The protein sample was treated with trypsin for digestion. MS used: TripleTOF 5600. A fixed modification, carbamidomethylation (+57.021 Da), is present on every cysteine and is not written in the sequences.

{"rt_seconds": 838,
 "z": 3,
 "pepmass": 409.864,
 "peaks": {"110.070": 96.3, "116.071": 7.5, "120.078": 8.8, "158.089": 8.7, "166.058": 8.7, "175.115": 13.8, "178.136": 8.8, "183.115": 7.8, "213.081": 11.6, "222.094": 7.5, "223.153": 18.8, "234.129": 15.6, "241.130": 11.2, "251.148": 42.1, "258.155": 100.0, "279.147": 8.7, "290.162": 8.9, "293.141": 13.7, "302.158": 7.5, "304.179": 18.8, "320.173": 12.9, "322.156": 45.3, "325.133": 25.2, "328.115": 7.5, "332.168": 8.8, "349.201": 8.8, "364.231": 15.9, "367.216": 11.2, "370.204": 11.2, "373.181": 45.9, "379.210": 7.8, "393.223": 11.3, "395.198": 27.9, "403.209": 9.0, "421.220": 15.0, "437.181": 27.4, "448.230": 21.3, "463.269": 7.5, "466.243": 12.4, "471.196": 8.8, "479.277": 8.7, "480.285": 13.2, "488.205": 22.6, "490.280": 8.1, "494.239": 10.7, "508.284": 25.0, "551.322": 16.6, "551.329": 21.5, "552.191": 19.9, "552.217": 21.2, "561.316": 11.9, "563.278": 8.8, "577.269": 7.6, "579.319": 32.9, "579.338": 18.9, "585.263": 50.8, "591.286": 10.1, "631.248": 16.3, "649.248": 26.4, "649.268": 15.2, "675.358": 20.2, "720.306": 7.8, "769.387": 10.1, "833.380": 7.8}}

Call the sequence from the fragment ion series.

For precursor m/z 409.864 and charge 3+: neutral mass 1226.570 Da.

y ions: C-terminus first, starting mass water plus a proton (19.018):
y1 175.115: +156.097 = R
y2 322.156: +147.041 = M(+15.99)
y3 437.181: +115.025 = D
y4 552.217: +115.036 = D
y5 649.268: +97.051 = P
y6 720.306: +71.038 = A
y7 833.380: +113.074 = L/I
Delta (MH+ - last y): 394.20 = residues not identified by this step

Beginning at a proton (1.007), read the b ions from the N-terminus:
b(n) 395.198: +394.191 = residues not identified by this step
b(n) 508.284: +113.086 = L/I
b(n) 579.319: +71.035 = A

Result: {394.191}LAPDDM[Oxidation]R, incomplete where a mass is shown. Read L as L or I.

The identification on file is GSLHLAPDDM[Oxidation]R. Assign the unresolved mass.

GSLH accounts for the 394.191 gap (calc. 394.196).
The peptide's calculated mass is 1226.571 Da.

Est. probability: 0.99
Fragment annotation: 110.070 -> H immonium, 158.089 -> y1-17, 175.115 -> y1, 258.155 -> y2-64, 290.162 -> b6^2, 322.156 -> y2, 325.133 -> y5^2, 328.115 -> internal-PDD, 364.231 -> internal-LHL, 373.181 -> y3-64, 395.198 -> b4, 437.181 -> y3, 480.285 -> a5, 488.205 -> y4-64, 490.280 -> b5-18, 508.284 -> b5, 551.329 -> a6, 552.217 -> y4, 561.316 -> b6-18, 577.269 -> y10-17^2, 579.319 -> b6, 585.263 -> y5-64, 631.248 -> y5-18, 649.268 -> y5, 720.306 -> y6, 769.387 -> y7-64, 833.380 -> y7